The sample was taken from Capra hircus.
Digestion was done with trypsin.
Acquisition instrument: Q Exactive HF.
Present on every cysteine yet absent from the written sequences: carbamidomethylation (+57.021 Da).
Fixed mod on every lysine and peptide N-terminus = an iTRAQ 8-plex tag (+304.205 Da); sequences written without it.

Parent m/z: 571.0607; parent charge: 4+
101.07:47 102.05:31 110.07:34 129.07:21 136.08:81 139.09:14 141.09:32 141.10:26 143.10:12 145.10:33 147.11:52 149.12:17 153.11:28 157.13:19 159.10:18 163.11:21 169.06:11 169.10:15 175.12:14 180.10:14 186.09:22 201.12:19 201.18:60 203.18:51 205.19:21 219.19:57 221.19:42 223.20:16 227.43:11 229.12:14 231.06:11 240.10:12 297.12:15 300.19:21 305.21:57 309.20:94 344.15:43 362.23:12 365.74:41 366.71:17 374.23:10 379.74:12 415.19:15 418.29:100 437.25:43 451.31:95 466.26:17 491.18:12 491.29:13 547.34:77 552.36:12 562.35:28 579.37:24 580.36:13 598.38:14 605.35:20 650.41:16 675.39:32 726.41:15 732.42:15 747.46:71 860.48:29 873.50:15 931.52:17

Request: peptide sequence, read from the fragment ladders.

Taking the precursor at m/z 571.0607 with its charge of 4+, we get a neutral mass of 2280.214 Da.

From a start of water plus a proton (19.018), the y ions read from the C-terminal end:
y1 451.31: +432.29 = K(+304.21)
y2 579.37: +128.06 = Q
y3 650.41: +71.04 = A
y4 747.46: +97.05 = P
Beyond the last y ion, up to the whole peptide (MH+): 1533.76 = an unread stretch

Take a proton (1.007) as the start and read the b series from the N-terminus:
b1 418.29: +417.28 = L/I with the terminal +304.21
b2 547.34: +129.05 = E
b3 675.39: +128.05 = Q
b4 732.42: +57.03 = G
b5 860.48: +128.06 = Q
b6 931.52: +71.04 = A

Between the cleavages of b 931.52 and y 747.46, by the precursor mass: 603.25 = an unread stretch

So far the sequence reads LEQGQA[603.25]PAQK, with masses in place of the unread parts. Leu and Ile weigh the same, so both are written L.

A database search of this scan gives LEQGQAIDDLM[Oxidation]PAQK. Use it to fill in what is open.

The gap of 603.25 is IDDLM[Oxidation], calculated 603.257.
Total: 2280.225 Da calculated, 2280.214 Da from the precursor.

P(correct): 0.99
Matched peaks:
Q immonium	101.07
E immonium	102.05
cleaved tag	305.21
int. IDD	344.15
y4^2+	374.23
b1	418.29
y1	451.31
int. DDLM[Oxidation]	491.18
b2	547.34
y2-17	562.35
y2	579.37
y3	650.41
b3	675.39
b4	732.42
y4	747.46
b5	860.48
b6	931.52